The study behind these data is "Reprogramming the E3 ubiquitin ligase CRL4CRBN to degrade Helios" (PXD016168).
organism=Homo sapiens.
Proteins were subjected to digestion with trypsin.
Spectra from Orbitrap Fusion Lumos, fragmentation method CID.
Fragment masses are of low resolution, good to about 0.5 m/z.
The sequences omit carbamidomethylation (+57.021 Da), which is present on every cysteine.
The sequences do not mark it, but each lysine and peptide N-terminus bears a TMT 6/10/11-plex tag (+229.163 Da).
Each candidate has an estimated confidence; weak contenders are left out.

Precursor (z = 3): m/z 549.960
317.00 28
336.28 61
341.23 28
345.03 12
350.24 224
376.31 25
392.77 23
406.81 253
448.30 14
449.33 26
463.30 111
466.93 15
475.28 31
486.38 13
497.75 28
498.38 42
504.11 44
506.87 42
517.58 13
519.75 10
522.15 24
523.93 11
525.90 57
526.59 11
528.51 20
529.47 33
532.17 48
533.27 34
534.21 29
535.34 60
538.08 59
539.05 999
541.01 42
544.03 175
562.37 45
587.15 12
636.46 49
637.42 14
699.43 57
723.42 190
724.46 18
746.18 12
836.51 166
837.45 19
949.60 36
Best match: TGSSHLISTSSWR [99%]
Chemical formula: C68[13C]4H115N20[15N]O23 | Calculated monoisotopic mass: 1646.8579 Da | Share of listed intensity explained: 39% | Bonds covered: 6 of 12 | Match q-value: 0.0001 | From protein: Centrosome-associated protein 350 (CEP350, Q5VT06) | Organism: Homo sapiens | Observed mass: 1646.858 Da
Peaks accounted for:
b5++: 350.24
b6++: 406.81
b7++: 463.30
b8++: 506.87
y4: 535.34
b4: 562.37
y5: 636.46
y5 iso1: 637.42
b5: 699.43
y6: 723.42
y6 iso1: 724.46
y7: 836.51
y7 iso1: 837.45
y8: 949.60